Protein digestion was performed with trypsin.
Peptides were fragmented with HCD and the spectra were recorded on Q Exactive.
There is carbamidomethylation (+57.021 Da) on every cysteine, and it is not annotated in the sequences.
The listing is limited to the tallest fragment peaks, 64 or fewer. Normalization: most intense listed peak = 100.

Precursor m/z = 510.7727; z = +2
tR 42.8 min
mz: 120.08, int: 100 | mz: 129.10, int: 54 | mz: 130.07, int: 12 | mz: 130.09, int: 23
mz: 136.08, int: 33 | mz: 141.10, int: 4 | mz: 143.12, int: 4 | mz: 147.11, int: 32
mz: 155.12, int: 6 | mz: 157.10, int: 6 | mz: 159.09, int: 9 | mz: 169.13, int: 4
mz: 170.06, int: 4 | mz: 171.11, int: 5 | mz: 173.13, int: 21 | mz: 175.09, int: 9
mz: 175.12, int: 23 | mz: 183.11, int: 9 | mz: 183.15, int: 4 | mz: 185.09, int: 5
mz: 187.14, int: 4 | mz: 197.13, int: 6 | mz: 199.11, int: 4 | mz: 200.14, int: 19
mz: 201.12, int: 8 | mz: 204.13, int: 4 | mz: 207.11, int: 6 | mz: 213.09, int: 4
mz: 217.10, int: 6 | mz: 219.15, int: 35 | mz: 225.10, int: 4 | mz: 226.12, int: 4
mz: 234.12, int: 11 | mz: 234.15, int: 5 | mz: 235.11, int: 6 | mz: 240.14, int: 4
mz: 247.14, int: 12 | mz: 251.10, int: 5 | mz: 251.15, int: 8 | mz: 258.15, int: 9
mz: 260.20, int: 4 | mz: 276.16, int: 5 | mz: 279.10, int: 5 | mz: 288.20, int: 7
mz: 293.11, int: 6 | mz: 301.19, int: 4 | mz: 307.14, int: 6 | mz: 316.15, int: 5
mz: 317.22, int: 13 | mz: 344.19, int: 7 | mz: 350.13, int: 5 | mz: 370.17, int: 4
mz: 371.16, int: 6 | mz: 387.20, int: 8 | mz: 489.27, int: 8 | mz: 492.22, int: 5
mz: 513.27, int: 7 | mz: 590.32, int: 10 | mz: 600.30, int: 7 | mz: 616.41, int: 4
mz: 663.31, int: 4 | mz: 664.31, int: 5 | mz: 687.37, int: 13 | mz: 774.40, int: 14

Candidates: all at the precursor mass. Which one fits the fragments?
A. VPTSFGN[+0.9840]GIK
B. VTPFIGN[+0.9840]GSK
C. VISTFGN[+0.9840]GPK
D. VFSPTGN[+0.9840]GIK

D
b and y ions that find a matching peak: 5 for A, 3 for B, 2 for C and 9 for D.

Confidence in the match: 98%
Annotated peaks: 120.08 = imm(F) | 129.10 = y1-18 | 219.15 = a2 | 147.11 = y1 | 130.09 = y1-17 | 774.40 = y8 | 317.22 = y3 | 687.37 = y7 | 247.14 = b2 | 590.32 = y6 | 489.27 = y5 | 344.19 = y7^2+ | 260.20 = y2